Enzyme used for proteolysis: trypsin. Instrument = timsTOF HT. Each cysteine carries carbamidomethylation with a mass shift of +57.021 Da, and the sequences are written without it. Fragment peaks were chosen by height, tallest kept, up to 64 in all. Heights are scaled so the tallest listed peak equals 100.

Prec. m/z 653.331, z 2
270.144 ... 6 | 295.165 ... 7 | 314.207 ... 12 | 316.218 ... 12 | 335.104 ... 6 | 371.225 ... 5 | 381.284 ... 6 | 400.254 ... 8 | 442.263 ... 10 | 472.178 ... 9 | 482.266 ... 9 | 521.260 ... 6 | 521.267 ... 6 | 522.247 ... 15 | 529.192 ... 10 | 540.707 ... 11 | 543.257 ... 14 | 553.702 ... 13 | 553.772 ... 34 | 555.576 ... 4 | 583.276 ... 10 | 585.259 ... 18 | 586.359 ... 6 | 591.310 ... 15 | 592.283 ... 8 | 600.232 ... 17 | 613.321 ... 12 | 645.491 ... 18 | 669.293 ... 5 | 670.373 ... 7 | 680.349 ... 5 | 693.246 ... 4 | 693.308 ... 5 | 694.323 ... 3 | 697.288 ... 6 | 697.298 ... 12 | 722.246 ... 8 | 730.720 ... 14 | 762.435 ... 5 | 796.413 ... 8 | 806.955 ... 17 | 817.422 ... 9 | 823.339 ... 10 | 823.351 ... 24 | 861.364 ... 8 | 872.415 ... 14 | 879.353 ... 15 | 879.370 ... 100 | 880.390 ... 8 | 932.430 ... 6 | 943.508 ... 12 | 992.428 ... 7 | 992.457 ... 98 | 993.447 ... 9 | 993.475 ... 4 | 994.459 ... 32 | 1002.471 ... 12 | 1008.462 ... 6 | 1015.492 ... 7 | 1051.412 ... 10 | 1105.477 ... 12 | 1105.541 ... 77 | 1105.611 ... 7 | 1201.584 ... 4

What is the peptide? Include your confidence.
  TVILGEGDSSAEK, 99%

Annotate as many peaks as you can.
b(3) 314.21, y(5) 521.26, b(7) 670.37, y(7) 693.31, y(9)-H2O 861.36, y(9) 879.37, y(10) 992.46, y(11) 1105.54